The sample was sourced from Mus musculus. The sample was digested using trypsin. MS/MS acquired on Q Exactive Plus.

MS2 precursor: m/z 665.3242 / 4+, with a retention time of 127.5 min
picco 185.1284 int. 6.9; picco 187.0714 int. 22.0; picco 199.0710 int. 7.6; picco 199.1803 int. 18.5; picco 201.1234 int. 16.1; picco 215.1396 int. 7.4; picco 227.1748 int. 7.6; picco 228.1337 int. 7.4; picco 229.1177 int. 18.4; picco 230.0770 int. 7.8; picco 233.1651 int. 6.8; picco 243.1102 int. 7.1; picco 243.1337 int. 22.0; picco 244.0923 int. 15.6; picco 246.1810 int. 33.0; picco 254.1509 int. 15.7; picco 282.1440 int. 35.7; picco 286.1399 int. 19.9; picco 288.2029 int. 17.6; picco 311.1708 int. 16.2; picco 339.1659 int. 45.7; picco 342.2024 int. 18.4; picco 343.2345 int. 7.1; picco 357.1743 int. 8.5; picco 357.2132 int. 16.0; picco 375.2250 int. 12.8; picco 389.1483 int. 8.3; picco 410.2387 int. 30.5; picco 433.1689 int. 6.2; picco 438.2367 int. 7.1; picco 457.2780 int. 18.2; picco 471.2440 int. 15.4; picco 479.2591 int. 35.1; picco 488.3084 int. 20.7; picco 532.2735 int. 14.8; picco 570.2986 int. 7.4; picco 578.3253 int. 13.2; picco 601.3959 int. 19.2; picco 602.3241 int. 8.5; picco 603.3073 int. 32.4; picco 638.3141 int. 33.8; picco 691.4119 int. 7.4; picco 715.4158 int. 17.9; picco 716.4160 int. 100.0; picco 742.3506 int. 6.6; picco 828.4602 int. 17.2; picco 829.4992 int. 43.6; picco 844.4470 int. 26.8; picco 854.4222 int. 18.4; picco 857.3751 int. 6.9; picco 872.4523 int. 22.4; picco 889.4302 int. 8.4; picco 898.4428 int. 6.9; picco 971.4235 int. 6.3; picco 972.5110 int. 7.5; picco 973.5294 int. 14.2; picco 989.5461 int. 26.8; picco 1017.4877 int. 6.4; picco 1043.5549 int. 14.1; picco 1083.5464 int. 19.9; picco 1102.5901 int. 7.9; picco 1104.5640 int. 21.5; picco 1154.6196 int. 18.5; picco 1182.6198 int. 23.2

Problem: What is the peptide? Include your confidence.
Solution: EGLGVNEVHYVDNQDC[+57.0215]IDLIEVK - 99%

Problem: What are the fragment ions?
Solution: 187.0714 is b2; 228.1337 is int. GLG; 246.1810 is y2; 282.1440 is b3-H2O; 339.1659 is b4-H2O; 342.2024 is int. IDL; 357.1743 is b4; 357.2132 is y3-H2O; 375.2250 is y3; 389.1483 is int. DC[+57.0215]I; 438.2367 is b5-H2O; 471.2440 is int. DLIE; 488.3084 is y4; 570.2986 is b6; 601.3959 is y5; 716.4160 is y6; 829.4992 is y7; 972.5110 is y8-NH3; 989.5461 is y8; 1104.5640 is y9

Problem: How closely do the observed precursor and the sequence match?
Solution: Calc. m/z 665.3234, error +1.3 ppm.

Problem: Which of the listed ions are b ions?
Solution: b2, b4 and b6.

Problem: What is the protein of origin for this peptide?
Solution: Unconventional myosin-VI (Myo6, Q64331), residues 499 to 521.

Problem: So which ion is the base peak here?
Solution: That peak, m/z 716.4160, is y6: the last 6 residues (DLIEVK), charge 1+.